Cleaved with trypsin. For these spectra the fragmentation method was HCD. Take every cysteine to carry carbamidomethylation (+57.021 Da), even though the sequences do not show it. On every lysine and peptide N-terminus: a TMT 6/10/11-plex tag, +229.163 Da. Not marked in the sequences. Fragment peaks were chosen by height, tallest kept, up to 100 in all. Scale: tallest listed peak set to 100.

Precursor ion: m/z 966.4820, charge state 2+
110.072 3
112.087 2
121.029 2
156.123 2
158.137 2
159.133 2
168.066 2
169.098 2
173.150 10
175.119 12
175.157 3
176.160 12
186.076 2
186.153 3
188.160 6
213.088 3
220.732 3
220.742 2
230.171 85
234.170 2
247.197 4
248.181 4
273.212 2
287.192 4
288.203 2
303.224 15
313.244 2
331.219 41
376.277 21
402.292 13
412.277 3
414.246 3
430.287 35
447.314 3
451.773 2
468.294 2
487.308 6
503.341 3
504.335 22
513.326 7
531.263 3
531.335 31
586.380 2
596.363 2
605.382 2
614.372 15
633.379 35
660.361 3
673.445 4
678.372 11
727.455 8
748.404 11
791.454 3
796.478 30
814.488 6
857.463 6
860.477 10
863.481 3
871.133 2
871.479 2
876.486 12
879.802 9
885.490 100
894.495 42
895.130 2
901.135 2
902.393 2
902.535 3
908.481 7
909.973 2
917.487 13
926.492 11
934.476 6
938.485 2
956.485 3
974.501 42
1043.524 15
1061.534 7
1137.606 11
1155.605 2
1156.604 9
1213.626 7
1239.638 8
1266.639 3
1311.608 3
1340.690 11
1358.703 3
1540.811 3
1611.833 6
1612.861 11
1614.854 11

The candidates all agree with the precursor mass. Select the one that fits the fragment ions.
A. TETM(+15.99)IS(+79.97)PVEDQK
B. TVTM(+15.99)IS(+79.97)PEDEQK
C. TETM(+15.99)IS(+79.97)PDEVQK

TVTM(+15.99)IS(+79.97)PEDEQK, choice B. Match counts for b and y ions: 4 for A, 10 for B and 3 for C.

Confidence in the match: very high, 99%
Peak identities:
cleaved tag: 230.171
a1+: 303.224
b1+: 331.219
y1+: 376.277
a2+: 402.292
b2-H2O+: 412.277
b2+: 430.287
y2-NH3+: 487.308
a3+: 503.341
y2+: 504.335
b3-H2O+: 513.326
b3+: 531.335
b4-CH4SO+: 614.372
y3+: 633.379
b4-H2O+: 660.361
b4+: 678.372
b5-CH4SO+: 727.455
y4+: 748.404
b5+: 791.454
b6-H3PO4+: 860.477
precursor-H3PO4++: 917.487
precursor-CH4SO++: 934.476
y6-H2O+: 956.485
y6+: 974.501
y7-H3PO4+: 1043.524
y8-H3PO4+: 1156.604